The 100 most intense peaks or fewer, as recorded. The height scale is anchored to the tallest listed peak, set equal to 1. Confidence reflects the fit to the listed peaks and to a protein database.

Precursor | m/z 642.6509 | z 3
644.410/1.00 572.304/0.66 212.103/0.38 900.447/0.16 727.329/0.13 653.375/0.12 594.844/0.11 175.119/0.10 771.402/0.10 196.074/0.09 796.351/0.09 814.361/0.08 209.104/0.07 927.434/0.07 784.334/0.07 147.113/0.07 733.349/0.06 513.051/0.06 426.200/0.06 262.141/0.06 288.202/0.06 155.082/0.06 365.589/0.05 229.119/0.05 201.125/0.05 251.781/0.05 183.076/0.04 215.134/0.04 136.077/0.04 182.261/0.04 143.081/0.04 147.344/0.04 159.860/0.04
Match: ATM[Oxidation]AHAQSLVEAQPNVDK [highly likely, 90%]
Molecular formula: C80H132N24O29S
Error: -0.2 ppm
Source protein: 2-oxoglutarate dehydrogenase complex component E1 (Ogdh, Q60597)
Observed mass: 1924.931 Da
Fragment annotation: y1 = 147.113, b2-H2O = 155.082, y2 = 262.141, int. EAQP = 426.200, y5 = 572.304, b7 = 727.329, y7 = 771.402, b8-H2O = 796.351, b8 = 814.361, y8 = 900.447, b9 = 927.434

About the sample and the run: Sample: Mus musculus. Recorded for this sample: material: heart mitochondria; extract: digitonin, BN-PAGE gel slices. Digestion enzyme: trypsin. What were the spectra measured on? Q Exactive. Where isotope peaks gave a fragment's charge, it was converted to its singly charged m/z.